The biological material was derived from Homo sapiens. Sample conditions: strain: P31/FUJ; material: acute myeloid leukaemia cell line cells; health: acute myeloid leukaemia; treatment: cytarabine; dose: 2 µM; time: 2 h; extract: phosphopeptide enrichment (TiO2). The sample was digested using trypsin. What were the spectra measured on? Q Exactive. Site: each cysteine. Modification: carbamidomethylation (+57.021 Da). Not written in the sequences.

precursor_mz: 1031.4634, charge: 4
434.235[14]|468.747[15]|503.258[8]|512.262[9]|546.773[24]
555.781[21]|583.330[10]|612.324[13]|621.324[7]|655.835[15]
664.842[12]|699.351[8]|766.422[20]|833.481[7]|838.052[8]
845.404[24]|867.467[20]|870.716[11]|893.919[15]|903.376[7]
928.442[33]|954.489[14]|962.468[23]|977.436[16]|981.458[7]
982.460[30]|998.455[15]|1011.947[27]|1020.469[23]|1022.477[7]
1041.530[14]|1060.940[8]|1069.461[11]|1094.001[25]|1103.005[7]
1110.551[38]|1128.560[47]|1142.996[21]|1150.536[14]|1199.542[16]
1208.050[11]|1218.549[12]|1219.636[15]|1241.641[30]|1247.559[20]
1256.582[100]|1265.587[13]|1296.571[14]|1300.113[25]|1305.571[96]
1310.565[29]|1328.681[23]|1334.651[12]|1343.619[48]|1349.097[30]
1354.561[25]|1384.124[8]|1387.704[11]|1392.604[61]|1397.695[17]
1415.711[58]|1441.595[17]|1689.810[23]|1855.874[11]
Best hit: RPPSQSLTSSSLSSPDIFDS[+79.9663]PS[+79.9663]PEEDKEEHISLAHR 99%
PTMs: phosphorylation on S20 and phosphorylation on S22
Molecular formula: C168H266N48O69P2
Precursor mass error: -0.3 ppm
Taxon: Homo sapiens
Precursor neutral mass: 4121.824 Da
Order not shown by the fragments: R1-L7, P15-D19, P21-S22, P23-D26, K27-E29, H30-I31, S32-L33, A34-R36
Labelled peaks:
434.235 b8++
468.747 b9-H2O++
512.262 b10-H2O++
555.781 b11-H2O++
583.330 y5+
612.324 b12-H2O++
621.324 b12++
655.835 b13-H2O++
664.842 b13++
699.351 b14-H2O++
766.422 b7+
833.481 y7+
845.404 y14++
867.467 b8+
903.376 y22+++
928.442 y16-H3PO4++
954.489 b9+
977.436 y16++
1011.947 y17-H3PO4++
1041.530 b10+
1060.940 y17++
1069.461 y18-H3PO4++
1110.551 b11-H2O+
1128.560 b11+
1142.996 y19-H3PO4++
1199.542 y20-H3PO4++
1219.636 y10+
1241.641 b12+
1247.559 b33+++
1305.571 y22-H3PO4++
1328.681 b13+
1349.097 y23-H3PO4++
1354.561 y22++
1387.704 a14+
1392.604 y24-H3PO4++
1397.695 b14-H2O+
1415.711 b14+
1441.595 y24++
1689.810 y14+
1855.874 y16-H3PO4+